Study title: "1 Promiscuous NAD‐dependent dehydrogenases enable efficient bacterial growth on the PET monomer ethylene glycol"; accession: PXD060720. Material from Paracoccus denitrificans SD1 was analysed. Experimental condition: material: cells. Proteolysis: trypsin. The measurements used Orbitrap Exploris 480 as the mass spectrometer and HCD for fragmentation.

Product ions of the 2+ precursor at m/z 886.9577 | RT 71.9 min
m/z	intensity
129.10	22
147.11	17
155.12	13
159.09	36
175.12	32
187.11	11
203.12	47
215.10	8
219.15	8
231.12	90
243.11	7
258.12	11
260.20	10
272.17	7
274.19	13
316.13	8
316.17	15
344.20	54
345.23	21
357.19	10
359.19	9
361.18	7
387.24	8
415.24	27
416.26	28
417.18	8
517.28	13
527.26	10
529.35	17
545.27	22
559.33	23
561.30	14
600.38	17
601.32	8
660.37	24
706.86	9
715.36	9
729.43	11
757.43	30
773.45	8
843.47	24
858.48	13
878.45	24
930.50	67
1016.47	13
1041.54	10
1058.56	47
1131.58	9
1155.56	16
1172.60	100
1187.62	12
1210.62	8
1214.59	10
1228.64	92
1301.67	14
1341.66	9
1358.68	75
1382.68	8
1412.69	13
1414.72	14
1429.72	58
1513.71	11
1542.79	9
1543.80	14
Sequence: KTEWPSWTPTPAMIK - 0.99
Molecular formula: C83H125N19O22S | Precursor error: +2.3 ppm | Explained intensity: 29% | Source protein: ErfK/YbiS/YcfS/YnhG family protein (Pden_0522, A1AZE0) | Protein positions: 97-111 | Taxon: Paracoccus denitrificans | Residues whose order the peaks leave open: K1-E3, S6-W7, P11-A12
Peak identities: 129.10 = y(1)-H2O, 147.11 = y(1), 159.09 = imm. W, 260.20 = y(2), 316.17 = int AMI, 359.19 = b(3), 417.18 = int TEW, 527.26 = b(4)-H2O, 545.27 = b(4), 559.33 = y(5), 660.37 = y(6), 757.43 = y(7), 858.48 = y(8), 878.45 = p-NH3^2, 1131.58 = y(10), 1210.62 = y(11)-H2O, 1214.59 = b(10), 1228.64 = y(11), 1382.68 = b(12), 1414.72 = y(12), 1513.71 = b(13)
Further peaks fit a co-eluting peptide: VMIAWNQSNEALAAVR [z=2] - 175.12 = y(1), 231.12 = b(2), 274.19 = y(2), 344.20 = b(3), 415.24 = b(4), 416.26 = y(4), 529.35 = y(5), 600.38 = y(6), 601.32 = b(5), 715.36 = b(6), 843.47 = y(8), 930.50 = y(9), 1058.56 = y(10), 1172.60 = y(11), 1358.68 = y(12), 1429.72 = y(13), 1542.79 = y(14)